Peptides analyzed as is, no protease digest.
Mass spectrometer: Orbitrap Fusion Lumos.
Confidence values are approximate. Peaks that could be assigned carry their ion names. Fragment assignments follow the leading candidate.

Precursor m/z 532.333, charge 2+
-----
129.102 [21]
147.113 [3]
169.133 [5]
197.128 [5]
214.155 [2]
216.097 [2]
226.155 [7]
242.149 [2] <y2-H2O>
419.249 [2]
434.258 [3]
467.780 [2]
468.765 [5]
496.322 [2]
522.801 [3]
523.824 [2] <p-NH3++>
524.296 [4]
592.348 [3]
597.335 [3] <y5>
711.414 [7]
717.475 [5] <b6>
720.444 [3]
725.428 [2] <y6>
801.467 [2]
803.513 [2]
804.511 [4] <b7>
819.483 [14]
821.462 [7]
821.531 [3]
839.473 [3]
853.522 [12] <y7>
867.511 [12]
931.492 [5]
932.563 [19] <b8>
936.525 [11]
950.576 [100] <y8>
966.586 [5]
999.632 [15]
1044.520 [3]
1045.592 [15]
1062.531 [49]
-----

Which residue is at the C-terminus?
Leucine or isoleucine (L/I)

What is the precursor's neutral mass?
1062.651 Da, obtained as 2 × (m/z − 1.00728).

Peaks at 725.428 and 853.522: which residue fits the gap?
The peaks are 128.094 apart, matching lysine (K) with residue mass 128.095.

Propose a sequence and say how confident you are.
IPKKHISQI (0.99)

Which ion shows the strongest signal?
The ion observed at m/z 950.576 is y8. It represents the last 8 residues (PKKHISQI), charge 1+.

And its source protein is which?
Adenosine 5'-monophosphoramidase HINT1 (HINT1, P49773), residues 55 to 63.

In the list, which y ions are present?
y5, y6, y7 and y8.

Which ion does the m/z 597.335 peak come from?
m/z 597.335: y5, the last 5 residues (HISQI), charge 1+.